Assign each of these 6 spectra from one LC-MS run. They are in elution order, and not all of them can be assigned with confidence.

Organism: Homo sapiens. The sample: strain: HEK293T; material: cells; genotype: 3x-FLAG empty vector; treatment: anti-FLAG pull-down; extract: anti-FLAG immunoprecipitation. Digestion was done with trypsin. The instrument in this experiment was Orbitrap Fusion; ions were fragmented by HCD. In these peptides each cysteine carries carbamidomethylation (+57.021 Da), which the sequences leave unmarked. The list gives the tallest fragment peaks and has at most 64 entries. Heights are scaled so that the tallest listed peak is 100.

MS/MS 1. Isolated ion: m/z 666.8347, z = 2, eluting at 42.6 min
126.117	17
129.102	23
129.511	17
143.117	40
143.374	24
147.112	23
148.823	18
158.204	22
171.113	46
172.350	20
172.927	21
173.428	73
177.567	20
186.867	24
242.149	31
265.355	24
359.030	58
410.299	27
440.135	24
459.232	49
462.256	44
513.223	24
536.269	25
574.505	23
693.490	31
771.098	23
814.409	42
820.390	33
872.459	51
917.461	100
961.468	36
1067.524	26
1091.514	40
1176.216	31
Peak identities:
| m/z | ion |
|---|---|
| 129.102 | y1-H2O |
| 143.117 | a2 |
| 147.112 | y1 |
| 171.113 | b2 |
| 242.149 | b3 |
| 459.232 | y9++ |
| 462.256 | y4 |
| 820.390 | y8 |
| 917.461 | y9 |
| 1091.514 | y11 |
Best hit: AVASSPAATN[Deamidated]SEVK, 85%; or anything else, 15%
Error: -1.5 ppm | Bond coverage: 6 of 13

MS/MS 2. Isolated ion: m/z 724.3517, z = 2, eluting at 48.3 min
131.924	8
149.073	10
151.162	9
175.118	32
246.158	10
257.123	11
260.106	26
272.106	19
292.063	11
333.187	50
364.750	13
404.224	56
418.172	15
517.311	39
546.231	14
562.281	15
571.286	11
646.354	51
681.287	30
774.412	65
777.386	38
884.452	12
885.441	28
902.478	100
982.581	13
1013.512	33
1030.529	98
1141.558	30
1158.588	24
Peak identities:
| m/z | ion |
|---|---|
| 175.118 | y1 |
| 246.158 | y2 |
| 257.123 | int(QQ) |
| 260.106 | int(MQ) |
| 272.106 | b3-H2O |
| 333.187 | y3 |
| 404.224 | y4 |
| 418.172 | b4 |
| 517.311 | y5 |
| 546.231 | b5 |
| 571.286 | y10-NH3++ |
| 646.354 | y6 |
| 774.412 | y7 |
| 884.452 | y8-H2O |
| 885.441 | y8-NH3 |
| 902.478 | y8 |
| 1013.512 | y9-NH3 |
| 1030.529 | y9 |
| 1141.558 | y10-NH3 |
| 1158.588 | y10 |
Best hit: ASMQQQQQ[Deamidated]LASAR, 98%
Error: +0.2 ppm | Bond coverage: 10 of 12

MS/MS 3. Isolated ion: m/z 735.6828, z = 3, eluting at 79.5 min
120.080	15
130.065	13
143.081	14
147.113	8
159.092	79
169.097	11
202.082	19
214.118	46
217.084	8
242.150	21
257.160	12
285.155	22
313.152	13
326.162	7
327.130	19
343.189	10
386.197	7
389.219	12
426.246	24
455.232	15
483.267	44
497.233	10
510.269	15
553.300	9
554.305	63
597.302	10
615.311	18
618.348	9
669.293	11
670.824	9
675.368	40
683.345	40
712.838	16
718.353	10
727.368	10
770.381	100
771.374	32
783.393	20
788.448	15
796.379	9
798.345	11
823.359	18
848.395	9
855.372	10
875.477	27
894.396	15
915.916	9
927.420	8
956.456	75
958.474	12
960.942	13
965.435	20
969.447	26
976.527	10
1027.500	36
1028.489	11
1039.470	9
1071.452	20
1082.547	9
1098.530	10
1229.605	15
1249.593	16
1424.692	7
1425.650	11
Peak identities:
| m/z | ion |
|---|---|
| 143.081 | b2 |
| 159.092 | imm W |
| 169.097 | int(AP) |
| 214.118 | b3 |
| 217.084 | int(SE) |
| 257.160 | a4 |
| 285.155 | b4 |
| 313.152 | int(PGAS) |
| 327.130 | int(PGGD) |
| 426.246 | y4 |
| 483.267 | y5 |
| 497.233 | int(PGASPS) |
| 510.269 | b7 |
| 554.305 | y6 |
| 597.302 | b8 |
| 683.345 | y7 |
| 712.838 | y15++ |
| 770.381 | y8 |
| 848.395 | y18++ |
| 956.456 | y9 |
| 960.942 | y21++ |
| 1027.500 | y10 |
| 1098.530 | y11 |
| 1249.593 | b16 |
Best hit: AAAAPGASPSPGGDAAWSEAGPGPR, 99%
Error: +0.9 ppm | Bond coverage: 14 of 24

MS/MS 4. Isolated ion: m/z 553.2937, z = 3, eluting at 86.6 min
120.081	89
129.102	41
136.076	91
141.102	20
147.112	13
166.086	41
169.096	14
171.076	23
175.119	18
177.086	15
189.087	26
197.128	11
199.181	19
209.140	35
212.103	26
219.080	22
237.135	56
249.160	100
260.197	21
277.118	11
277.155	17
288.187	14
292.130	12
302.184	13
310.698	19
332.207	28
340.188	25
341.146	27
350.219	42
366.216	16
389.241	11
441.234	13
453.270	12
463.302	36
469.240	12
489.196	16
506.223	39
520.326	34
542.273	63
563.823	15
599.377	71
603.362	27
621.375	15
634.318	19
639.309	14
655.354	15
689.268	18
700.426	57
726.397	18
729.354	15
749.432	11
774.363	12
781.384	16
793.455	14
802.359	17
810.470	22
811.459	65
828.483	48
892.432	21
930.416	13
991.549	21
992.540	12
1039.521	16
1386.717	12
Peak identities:
| m/z | ion |
|---|---|
| 120.081 | imm F |
| 166.086 | y1 |
| 209.140 | a2 |
| 237.135 | b2 |
| 277.118 | y2-H2O |
| 302.184 | b6-H2O++ |
| 332.207 | b3-H2O |
| 341.146 | int(PNE) |
| 350.219 | b3 |
| 366.216 | b7-H2O++ |
| 463.302 | b4 |
| 469.240 | int(KPNE) |
| 489.196 | y4-NH3 |
| 506.223 | y4 |
| 520.326 | b5 |
| 603.362 | b6-H2O |
| 621.375 | b6 |
| 634.318 | y5 |
| 749.432 | b7 |
| 781.384 | y6 |
| 892.432 | y7-NH3 |
Best hit: HVILGTQQFKPNEF, 99%
Error: -1.9 ppm | Bond coverage: 10 of 13

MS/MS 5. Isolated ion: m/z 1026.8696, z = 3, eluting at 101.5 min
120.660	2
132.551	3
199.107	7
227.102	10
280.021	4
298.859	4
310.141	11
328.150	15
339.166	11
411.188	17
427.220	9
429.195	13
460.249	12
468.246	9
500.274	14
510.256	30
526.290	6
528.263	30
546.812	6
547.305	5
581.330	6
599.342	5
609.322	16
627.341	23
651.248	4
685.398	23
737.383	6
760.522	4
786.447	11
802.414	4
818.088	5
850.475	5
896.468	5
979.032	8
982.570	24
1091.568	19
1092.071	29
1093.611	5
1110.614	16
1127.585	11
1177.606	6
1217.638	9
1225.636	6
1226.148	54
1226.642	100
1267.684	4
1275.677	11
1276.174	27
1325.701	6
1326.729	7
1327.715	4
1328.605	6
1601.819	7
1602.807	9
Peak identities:
| m/z | ion |
|---|---|
| 199.107 | b2 |
| 227.102 | int(PE) |
| 310.141 | b3-H2O |
| 328.150 | b3 |
| 411.188 | b4-H2O |
| 427.220 | int(PETV) |
| 429.195 | b4 |
| 460.249 | y4 |
| 468.246 | int(PELQ) |
| 510.256 | b5-H2O |
| 528.263 | b5 |
| 546.812 | y10-H2O++ |
| 547.305 | y10-NH3++ |
| 581.330 | int(PELQI) |
| 599.342 | a6 |
| 609.322 | b6-H2O |
| 627.341 | b6 |
| 685.398 | y6 |
| 786.447 | y7 |
| 896.468 | b9 |
| 982.570 | y9 |
| 1091.568 | y20++ |
| 1092.071 | y20++ isotope |
| 1093.611 | y10-NH3 |
| 1110.614 | y10 |
| 1177.606 | y22++ |
| 1217.638 | b12-H2O |
| 1225.636 | y11 |
| 1226.148 | y23++ |
| 1226.642 | y23++ isotope |
| 1275.677 | y24++ |
| 1276.174 | y24++ isotope |
| 1601.819 | y15 |
Best hit: TPETVVPTAPELQISTSTDQPVTPKPTSR at M+1, 60%; or TPETVVPTAPELQ[Deamidated]ISTSTDQPVTPKPTSR, 25%; or anything else, 15%
Deamidation and a 13C precursor both add about 1 Da.

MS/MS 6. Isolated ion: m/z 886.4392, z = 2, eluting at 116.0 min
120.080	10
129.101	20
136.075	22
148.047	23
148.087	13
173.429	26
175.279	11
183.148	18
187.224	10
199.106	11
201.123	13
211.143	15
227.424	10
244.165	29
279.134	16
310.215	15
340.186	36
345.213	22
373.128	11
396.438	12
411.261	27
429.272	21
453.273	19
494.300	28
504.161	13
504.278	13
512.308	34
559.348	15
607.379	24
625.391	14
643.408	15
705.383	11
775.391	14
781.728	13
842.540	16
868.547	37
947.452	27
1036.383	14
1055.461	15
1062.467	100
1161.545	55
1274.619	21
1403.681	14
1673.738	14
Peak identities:
| m/z | ion |
|---|---|
| 340.186 | int(PLE) |
| 453.273 | int(PLEL) |
| 504.278 | y4 |
| 775.391 | y7 |
| 947.452 | y9 |
| 1062.467 | y10 |
| 1161.545 | y11 |
| 1274.619 | y12 |
| 1403.681 | y13 |
Best hit: GTPLELVN[Deamidated]GDGVDSEIR, 90%
Error: +0.2 ppm | Bond coverage: 7 of 16